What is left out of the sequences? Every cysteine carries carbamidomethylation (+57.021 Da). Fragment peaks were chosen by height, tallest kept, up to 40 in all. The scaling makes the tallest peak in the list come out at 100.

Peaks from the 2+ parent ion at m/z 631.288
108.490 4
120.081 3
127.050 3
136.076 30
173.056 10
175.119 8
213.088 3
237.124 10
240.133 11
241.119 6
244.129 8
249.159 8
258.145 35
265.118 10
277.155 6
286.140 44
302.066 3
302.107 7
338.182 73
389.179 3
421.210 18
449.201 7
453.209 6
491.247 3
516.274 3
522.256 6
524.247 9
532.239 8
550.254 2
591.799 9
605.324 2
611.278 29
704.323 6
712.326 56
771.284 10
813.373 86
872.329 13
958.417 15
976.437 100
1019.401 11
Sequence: N(deam)GIYTTSADYR [very strong, 98%]
Share of listed intensity explained: 82%; Source protein: Aminopeptidase (BSQ49_02740, A0A3S6QNL7); Organism: Liquorilactobacillus hordei; Order not shown by the fragments: N1-G2
Peaks accounted for:
imm Y	136.08
b2	173.06
y1	175.12
int. YT-CO	237.12
int. IY-CO	249.16
a3	258.15
int. YT	265.12
int. IY	277.16
b3	286.14
y2	338.18
a4	421.21
b4	449.20
y3	453.21
a5	522.26
y4	524.25
b5-H2O	532.24
b5	550.25
y5	611.28
y6	712.33
y7	813.37
y8	976.44

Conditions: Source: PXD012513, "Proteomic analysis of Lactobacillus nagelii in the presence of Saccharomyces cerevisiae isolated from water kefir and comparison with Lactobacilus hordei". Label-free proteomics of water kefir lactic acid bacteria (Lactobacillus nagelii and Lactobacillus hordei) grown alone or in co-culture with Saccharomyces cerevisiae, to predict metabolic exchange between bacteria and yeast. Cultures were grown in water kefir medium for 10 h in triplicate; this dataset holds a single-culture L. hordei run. Experimental condition: organism: Liquorilactobacillus hordei; strain: TMW 1.1822; material: whole culture cells; treatment: none (single culture); time: 10 hour; medium: water kefir medium. Protease: trypsin. The mass spectrometer used was Q Exactive HF, with HCD as the fragmentation method.